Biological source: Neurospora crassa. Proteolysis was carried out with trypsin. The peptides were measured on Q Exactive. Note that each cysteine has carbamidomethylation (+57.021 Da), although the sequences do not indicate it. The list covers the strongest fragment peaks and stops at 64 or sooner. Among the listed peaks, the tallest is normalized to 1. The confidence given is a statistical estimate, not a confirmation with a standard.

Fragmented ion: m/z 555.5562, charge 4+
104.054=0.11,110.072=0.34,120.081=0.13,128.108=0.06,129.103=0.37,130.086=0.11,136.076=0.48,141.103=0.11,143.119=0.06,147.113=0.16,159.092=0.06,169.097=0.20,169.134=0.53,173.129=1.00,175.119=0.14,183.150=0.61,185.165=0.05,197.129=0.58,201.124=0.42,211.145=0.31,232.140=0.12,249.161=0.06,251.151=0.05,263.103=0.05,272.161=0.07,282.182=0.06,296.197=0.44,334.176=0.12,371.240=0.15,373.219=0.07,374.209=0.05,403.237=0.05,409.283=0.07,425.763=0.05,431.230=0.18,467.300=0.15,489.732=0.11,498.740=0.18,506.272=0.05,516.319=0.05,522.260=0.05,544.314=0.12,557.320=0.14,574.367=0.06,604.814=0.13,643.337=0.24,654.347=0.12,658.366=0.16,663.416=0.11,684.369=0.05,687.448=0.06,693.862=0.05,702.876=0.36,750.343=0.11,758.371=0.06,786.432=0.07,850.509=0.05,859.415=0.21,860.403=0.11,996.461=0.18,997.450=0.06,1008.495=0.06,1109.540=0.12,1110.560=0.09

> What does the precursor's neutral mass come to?
It comes to 2218.196 Da, via (m/z − 1.00728) × 4.

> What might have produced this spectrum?
SIAPIYGIPVVLHTDHCAKK, 0.99

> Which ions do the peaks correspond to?
m/z 147.113: y1 +K
m/z 506.272: y4 +CAK
m/z 643.337: y5 +H
m/z 758.371: y6 +D
m/z 859.415: y7 +T
m/z 996.461: y8 +H
m/z 498.740: y8(2+)
m/z 1109.540: y9 +L
m/z 604.814: y10(2+) +V
m/z 654.347: y11(2+) +V
m/z 702.876: y12(2+) +P
m/z 201.124: b2 +SI
m/z 272.161: b3 +A
m/z 129.103: y1-H2O
m/z 130.086: y1-NH3
m/z 489.732: y8-H2O(2+)
m/z 693.862: y12-H2O(2+)
m/z 684.369: b7-H2O
m/z 173.129: a2
m/z 141.103: int(AP-CO)
m/z 169.097: int(AP)
m/z 169.134: int(PV-CO)
m/z 183.150: int(PI-CO)
m/z 197.129: int(PV)
m/z 211.145: int(PI)
m/z 251.151: int(LH)
m/z 282.182: int(IAP)
m/z 296.197: int(PVV)
m/z 334.176: int(IYG)
m/z 374.209: int(PIY)
m/z 409.283: int(IPVV)
m/z 431.230: int(PIYG)
m/z 544.314: int(PIYGI)
m/z 110.072: immonium H
m/z 136.076: immonium Y

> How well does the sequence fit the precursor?
Theoretical m/z 555.5556; mass error +1.1 ppm.

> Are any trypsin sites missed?
The count is 1, after K19.

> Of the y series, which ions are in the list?
y1, y4, y5, y6, y7, y8, y9, y10, y11 and y12.

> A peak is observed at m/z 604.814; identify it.
You are looking at y10(2+) at m/z 604.814, which corresponds to the last 10 residues (VLHTDHCAKK), charge 2+.